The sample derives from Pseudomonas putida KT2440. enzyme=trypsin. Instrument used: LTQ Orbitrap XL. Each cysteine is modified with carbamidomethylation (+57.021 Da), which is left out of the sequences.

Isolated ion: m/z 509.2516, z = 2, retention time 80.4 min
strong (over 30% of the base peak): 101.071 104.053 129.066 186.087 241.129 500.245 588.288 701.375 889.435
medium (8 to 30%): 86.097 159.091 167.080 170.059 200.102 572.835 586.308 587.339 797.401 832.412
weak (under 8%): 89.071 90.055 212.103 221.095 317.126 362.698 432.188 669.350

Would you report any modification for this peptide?
No.

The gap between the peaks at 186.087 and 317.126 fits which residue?
The gap comes to 131.039. The residue that fits is methionine (M), residue mass 131.040.

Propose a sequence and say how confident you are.
GAGMIRPNMA
Chance of being right: 99%
Other contenders: none found

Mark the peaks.
90.055	y1
221.095	y2
432.188	y4
588.288	y5
701.375	y6
832.412	y7
889.435	y8
129.066	b2
186.087	b3
317.126	b4
586.308	b6
797.401	b8
101.071	a2
500.245	precursor-H2O^2+
212.103	internal-PN
86.097	Imm-L/I
104.053	Imm-M

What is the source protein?
Arginine biosynthesis bifunctional protein ArgJ (argJ, P59612), residues 179 to 188.